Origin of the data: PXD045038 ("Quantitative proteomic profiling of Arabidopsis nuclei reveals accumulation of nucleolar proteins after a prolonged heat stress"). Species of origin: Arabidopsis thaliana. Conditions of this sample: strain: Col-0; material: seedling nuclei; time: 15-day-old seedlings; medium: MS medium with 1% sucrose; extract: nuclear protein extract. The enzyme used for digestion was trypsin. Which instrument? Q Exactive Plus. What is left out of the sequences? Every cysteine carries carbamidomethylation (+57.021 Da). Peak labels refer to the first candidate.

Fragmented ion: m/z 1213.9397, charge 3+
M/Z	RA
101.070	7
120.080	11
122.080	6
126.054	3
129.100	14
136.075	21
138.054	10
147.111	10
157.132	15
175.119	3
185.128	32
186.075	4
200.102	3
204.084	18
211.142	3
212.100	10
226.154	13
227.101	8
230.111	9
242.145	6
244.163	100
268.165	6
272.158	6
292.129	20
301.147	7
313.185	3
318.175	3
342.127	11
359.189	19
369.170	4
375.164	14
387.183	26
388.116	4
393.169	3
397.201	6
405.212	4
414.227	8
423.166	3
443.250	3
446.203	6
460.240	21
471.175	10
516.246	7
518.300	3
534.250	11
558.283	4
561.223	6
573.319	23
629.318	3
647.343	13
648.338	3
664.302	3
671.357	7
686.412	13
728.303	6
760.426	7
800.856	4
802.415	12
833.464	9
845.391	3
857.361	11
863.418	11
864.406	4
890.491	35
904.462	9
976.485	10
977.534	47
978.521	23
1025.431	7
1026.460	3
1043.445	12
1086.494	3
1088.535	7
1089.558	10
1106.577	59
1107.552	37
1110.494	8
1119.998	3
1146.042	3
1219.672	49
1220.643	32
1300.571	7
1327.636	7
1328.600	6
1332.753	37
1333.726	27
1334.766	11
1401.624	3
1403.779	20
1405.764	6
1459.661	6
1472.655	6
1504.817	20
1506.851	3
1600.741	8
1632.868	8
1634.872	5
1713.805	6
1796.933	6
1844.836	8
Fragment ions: 101.070 imm Q | 120.080 imm F | 129.100 y1-18 | 136.075 imm Y | 147.111 y1 | 157.132 a2 | 185.128 b2 | 200.102 internal AQ | 212.100 internal QT-18 | 226.154 y2-18 | 227.101 internal PE | 230.111 internal QT | 244.163 y2 | 272.158 b3 | 292.129 internal YQ | 301.147 internal TAQ | 313.185 internal AQL | 342.127 internal DPE | 359.189 y3 | 369.170 b4-18 | 387.183 b4 | 405.212 internal SGFI | 423.166 internal MYQ | 443.250 internal LIES | 460.240 y4 | 573.319 y5 | 686.412 y6 | 728.303 b7 | 800.856 b15(2+) | 833.464 y7 | 857.361 b8 | 890.491 y8 | 977.534 y9 | 1025.431 b10-18 | 1043.445 b10 | 1088.535 y10-18 | 1089.558 y10-17 | 1106.577 y10 | 1110.494 b20-17(2+) | 1146.042 b21-17(2+) | 1219.672 y11 | 1300.571 b12 | 1332.753 y12 | 1401.624 b13 | 1403.779 y13 | 1472.655 b14 | 1504.817 y14 | 1600.741 b15 | 1632.868 y15 | 1713.805 b16 | 1844.836 b17
Candidate peptides:
1) IASDPEDESVKETAQLMYQTALIESGFILTDPK (0.50)
2) IASDPEDESVKETAQLMYQTALIESGFLLTDPK (0.50)
The sequence fits with Ile and with Leu.